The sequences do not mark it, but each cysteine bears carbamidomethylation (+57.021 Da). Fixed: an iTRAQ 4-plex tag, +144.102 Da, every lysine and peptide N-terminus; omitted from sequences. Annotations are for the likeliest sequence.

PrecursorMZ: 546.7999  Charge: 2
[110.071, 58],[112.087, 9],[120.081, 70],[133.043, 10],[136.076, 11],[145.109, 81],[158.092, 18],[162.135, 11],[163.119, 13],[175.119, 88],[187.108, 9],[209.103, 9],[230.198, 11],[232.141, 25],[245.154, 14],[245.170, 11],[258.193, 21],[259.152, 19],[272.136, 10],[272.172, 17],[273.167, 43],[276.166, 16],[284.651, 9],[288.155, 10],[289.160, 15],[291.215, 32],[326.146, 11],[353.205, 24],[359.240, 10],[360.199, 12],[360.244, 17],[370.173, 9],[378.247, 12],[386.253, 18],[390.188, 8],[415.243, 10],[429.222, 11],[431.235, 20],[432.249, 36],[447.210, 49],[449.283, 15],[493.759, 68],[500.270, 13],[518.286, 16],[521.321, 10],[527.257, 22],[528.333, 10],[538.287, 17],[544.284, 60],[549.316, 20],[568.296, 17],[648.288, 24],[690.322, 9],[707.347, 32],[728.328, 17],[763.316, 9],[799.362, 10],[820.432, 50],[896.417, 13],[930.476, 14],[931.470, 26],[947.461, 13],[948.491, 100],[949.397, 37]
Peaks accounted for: 175.119: y1 +R | 360.199: y3 +GQ | 544.284: y5 +PS | 707.347: y6 +Y | 820.432: y7 +L | 273.167: b1 +Q | 386.253: b2 +L | 549.316: b3 +Y | 158.092: y1-NH3 | 429.222: y4-H2O | 527.257: y5-NH3 | 690.322: y6-NH3 | 245.170: a1 | 521.321: a3 | 538.287: precursor-NH3++ | 370.173: internal PSGQ | 112.087: imm R-NH3 | 136.076: imm Y | 145.109: cleaved tag
Call: QLYPSGQR, 95%
Error: +0.6 ppm; Intensity explained: 35%; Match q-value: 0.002; Residues the ladder does not order: P4-S5, G6-Q7

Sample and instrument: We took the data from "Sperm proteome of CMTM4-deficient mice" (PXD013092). Taxon: Mus musculus. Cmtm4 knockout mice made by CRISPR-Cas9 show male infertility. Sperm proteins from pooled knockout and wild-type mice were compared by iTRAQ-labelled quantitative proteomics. The sample: material: sperm; itraq mix: Cmtm4 knockout and wild type. The digesting enzyme was trypsin. Instrument of acquisition: Q Exactive.